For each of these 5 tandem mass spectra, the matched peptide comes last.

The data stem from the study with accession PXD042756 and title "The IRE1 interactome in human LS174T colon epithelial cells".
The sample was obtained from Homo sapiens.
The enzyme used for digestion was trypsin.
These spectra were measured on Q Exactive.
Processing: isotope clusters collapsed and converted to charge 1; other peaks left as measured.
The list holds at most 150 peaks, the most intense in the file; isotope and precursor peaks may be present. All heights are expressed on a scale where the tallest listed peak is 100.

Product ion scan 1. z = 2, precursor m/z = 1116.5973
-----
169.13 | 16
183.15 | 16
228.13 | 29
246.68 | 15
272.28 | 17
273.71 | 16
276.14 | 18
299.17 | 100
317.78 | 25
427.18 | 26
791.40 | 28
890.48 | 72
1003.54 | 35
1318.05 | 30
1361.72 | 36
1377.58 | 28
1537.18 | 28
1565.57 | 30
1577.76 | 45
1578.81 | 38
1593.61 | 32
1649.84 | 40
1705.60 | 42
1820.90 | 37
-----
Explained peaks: 791.40 y7+, 890.48 y8+, 1003.54 y9+, 1361.72 y13+, 1820.90 y18+, 228.13 b2+, 299.17 b3+
Suggested sequence: INALTAASEAACLIVSVDETIK - 90%
Elemental formula: C96H166N24O34S | Error: +3.6 ppm | Share of listed intensity explained: 42%

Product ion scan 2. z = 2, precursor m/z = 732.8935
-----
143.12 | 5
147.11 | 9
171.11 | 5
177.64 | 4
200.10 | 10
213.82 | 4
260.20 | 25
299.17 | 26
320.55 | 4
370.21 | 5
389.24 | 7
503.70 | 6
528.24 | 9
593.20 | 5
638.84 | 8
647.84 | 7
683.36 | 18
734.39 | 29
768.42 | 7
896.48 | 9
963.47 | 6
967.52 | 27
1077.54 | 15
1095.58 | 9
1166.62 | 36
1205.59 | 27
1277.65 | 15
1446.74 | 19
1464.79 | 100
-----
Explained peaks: 147.11 y1+, 260.20 y2+, 389.24 y3+, 768.42 y6+, 896.48 y7+, 967.52 y8+, 1095.58 y9+, 1166.62 y10+, 647.84 y11++, 683.36 y12++, 171.11 b2+, 299.17 b3+, 370.21 b4+, 963.47 b9+, 1205.59 b11+, 1277.65 y11-NH3+, 638.84 y11-H2O++, 143.12 a2+, 200.10 AQ internal
Suggested sequence: VAQAQAQHELEIK - 99%
Elemental formula: C63H105N19O21 | Error: -0.5 ppm | Share of listed intensity explained: 57%

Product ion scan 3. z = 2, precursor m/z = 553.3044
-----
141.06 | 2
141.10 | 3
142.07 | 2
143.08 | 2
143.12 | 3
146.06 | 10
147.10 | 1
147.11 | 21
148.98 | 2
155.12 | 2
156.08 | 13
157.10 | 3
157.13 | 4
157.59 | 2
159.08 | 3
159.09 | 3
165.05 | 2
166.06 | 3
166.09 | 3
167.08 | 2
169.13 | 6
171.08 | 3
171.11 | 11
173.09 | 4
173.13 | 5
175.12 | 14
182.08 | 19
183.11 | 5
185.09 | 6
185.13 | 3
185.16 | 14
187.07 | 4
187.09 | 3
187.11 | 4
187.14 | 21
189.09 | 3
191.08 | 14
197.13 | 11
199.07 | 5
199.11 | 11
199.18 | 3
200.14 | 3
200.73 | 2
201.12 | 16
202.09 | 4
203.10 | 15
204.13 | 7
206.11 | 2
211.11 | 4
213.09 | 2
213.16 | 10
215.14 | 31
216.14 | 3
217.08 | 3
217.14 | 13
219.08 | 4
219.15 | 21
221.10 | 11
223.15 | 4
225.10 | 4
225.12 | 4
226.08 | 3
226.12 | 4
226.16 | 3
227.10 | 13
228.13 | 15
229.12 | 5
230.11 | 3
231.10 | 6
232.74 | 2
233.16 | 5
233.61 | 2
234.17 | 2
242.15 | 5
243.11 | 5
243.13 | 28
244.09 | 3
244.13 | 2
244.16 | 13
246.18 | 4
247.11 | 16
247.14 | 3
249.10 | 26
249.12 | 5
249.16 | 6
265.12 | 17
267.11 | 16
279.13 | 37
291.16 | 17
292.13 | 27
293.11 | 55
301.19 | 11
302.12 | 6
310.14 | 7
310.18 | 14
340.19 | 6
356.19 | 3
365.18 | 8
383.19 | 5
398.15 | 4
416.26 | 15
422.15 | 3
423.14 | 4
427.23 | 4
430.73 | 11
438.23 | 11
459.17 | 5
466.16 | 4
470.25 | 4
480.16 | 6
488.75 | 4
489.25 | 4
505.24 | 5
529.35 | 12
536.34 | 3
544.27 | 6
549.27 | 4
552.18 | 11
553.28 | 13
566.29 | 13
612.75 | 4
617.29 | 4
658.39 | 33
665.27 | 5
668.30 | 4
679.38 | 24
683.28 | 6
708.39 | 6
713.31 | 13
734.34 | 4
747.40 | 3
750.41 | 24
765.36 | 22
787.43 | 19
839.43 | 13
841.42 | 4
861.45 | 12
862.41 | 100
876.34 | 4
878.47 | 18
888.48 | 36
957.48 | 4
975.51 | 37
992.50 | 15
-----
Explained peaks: 147.11 y1+, 204.13 y2+, 291.16 y3+, 438.23 y4+, 566.29 y5+, 679.38 y6+, 340.19 y6++, 750.41 y7+, 878.47 y8+, 992.50 y9+, 228.13 b2+, 356.19 b3+, 427.23 b4+, 187.11 y2-NH3+, 549.27 y5-NH3+, 861.45 y8-NH3+, 430.73 y8-H2O++, 211.11 b2-NH3+, 200.14 a2+
Suggested sequence: INQALQFSGK - 99%
Elemental formula: C49H80N14O15 | Error: +1.3 ppm | Share of listed intensity explained: 15%

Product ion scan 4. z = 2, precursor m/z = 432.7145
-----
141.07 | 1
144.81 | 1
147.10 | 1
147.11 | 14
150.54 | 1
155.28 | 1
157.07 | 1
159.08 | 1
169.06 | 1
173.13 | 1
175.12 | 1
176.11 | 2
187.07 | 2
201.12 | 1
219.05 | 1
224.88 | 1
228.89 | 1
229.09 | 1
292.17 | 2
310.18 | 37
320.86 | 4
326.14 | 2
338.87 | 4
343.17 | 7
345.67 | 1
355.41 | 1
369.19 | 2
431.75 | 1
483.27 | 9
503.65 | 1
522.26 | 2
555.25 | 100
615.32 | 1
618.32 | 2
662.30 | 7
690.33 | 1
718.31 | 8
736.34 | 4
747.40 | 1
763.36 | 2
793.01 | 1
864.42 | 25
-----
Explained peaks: 147.11 y1+, 310.18 y2+, 522.26 y4+, 187.07 b2+, 343.17 b3+, 555.25 b5+, 718.31 b6+, 292.17 y2-H2O+, 169.06 b2-H2O+, 326.14 b3-NH3+, 159.08 a2+, 690.33 a6+, 864.42 p+, 369.19 RPD internal
Suggested sequence: GERPDYK - 95%
Elemental formula: C37H57N11O13 | Error: +0.8 ppm | Share of listed intensity explained: 79%

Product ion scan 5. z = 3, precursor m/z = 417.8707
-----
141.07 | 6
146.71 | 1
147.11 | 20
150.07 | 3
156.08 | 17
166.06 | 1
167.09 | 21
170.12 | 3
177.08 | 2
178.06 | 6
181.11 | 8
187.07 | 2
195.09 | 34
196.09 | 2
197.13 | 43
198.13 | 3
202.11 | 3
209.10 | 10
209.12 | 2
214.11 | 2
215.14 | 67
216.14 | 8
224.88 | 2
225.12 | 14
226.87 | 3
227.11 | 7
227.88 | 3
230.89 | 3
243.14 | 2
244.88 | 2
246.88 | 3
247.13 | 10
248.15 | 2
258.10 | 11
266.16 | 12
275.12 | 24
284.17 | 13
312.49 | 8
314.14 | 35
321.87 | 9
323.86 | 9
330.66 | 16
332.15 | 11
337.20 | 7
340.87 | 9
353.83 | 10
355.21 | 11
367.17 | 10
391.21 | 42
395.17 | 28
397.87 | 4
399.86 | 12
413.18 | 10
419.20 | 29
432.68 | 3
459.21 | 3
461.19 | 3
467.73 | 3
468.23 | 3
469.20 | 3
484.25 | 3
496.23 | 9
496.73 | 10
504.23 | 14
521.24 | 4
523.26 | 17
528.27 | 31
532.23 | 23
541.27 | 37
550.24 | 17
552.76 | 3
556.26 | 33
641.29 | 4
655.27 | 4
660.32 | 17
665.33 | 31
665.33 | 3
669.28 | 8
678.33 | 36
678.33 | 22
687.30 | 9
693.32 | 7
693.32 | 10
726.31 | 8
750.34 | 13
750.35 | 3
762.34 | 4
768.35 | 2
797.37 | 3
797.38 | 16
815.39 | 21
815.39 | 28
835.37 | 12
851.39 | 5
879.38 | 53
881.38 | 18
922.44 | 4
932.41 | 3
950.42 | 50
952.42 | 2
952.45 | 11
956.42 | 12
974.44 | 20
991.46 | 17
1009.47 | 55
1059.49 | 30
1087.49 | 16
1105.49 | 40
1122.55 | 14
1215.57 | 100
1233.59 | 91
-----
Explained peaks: 147.11 y1+, 284.17 y2+, 355.21 y3+, 484.25 y4+, 541.27 y5+, 678.33 y6+, 815.39 y7+, 952.45 y8+, 1009.47 y9+, 1122.55 y10+, 243.14 b2+, 768.35 b7+, 1105.49 b10+, 266.16 y2-H2O+, 337.20 y3-H2O+, 523.26 y5-H2O+, 660.32 y6-H2O+, 330.66 y6-H2O++, 797.38 y7-H2O+, 467.73 y8-H2O++, 991.46 y9-H2O+, 496.23 y9-H2O++, 225.12 b2-H2O+, 556.26 b5-H2O+, 693.32 b6-H2O+, 750.34 b7-H2O+, 879.38 b8-H2O+, 950.42 b9-H2O+, 1087.49 b10-H2O+, 215.14 a2+, 332.15 GHH internal, 395.17 HGEA internal, 461.19 HHGE internal, 216.14 a2+ M+1, 496.73 y9-H2O++ M+1
Suggested sequence: ELGHHHGEAHK - 99%
Elemental formula: C53H78N20O16 | Error: -0.2 ppm | Share of listed intensity explained: 42%